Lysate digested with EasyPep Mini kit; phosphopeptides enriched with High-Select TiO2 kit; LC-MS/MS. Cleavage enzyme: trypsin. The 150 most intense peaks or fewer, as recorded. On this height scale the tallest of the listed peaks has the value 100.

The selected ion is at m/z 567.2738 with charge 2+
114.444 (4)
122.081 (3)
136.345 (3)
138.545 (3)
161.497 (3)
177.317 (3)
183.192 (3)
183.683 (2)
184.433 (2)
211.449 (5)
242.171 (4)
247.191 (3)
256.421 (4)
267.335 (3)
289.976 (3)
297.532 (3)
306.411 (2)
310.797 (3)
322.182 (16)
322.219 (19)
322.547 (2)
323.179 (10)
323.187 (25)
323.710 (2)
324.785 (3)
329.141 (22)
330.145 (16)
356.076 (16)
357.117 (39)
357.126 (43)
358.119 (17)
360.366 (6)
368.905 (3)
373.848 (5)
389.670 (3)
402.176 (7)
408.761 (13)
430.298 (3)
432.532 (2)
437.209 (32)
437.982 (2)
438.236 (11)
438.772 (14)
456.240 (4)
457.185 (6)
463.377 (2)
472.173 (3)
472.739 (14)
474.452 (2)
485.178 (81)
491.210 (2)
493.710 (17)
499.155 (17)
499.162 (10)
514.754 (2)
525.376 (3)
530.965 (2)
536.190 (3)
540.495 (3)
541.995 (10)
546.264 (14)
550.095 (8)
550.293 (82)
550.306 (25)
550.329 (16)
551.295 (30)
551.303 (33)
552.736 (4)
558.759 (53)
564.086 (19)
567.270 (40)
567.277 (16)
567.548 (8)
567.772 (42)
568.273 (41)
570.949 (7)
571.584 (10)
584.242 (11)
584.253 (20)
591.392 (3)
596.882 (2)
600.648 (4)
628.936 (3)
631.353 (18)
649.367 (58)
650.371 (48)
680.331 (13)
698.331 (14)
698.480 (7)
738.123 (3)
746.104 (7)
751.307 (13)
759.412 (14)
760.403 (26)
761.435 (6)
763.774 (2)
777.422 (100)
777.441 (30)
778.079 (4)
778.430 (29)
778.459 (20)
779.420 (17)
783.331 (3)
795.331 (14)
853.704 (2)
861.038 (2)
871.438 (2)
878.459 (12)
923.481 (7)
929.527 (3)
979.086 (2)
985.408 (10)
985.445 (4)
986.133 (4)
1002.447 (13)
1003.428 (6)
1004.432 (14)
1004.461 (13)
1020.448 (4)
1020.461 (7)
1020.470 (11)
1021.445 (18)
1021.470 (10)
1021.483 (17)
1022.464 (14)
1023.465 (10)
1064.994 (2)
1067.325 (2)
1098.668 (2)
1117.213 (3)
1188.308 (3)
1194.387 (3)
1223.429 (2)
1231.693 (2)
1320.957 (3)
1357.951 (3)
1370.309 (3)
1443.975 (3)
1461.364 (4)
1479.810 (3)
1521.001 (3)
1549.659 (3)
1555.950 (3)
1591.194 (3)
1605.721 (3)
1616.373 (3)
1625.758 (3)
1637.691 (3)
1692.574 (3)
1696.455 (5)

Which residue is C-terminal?
It is arginine (R).

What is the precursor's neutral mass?
In daltons, 1132.533, from (m/z − 1.00728) × 2.

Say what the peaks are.
322.182 → y2
437.209 → y3
550.293 → y4
649.367 → y5
777.422 → y6
1020.461 → y7
357.117 → b2
485.178 → b3
584.253 → b4
631.353 → y5-H2O
759.412 → y6-H2O
760.403 → y6-NH3
1002.447 → y7-H2O
1003.428 → y7-NH3
795.331 → b6-NH3
457.185 → a3
558.759 → p-NH3(2+)
567.270 → p(2+)
456.240 → internal QVLD
584.242 → internal Y[Phospho]QVL
358.119 → b2 M+1
551.295 → y4 M+1
567.772 → p(2+) M+1
568.273 → p(2+) M+2
650.371 → y5 M+1
778.430 → y6 M+1

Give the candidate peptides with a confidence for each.
IY[Phospho]QVLDFR - 99%

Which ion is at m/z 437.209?
Identity of m/z 437.209: y3 - the last 3 residues (DFR), charge 1+.

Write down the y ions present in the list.
y2, y3, y4, y5, y6 and y7.

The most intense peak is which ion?
m/z 777.422 represents y6, namely the last 6 residues (QVLDFR), charge 1+.

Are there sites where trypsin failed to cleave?
Missed cleavages: none.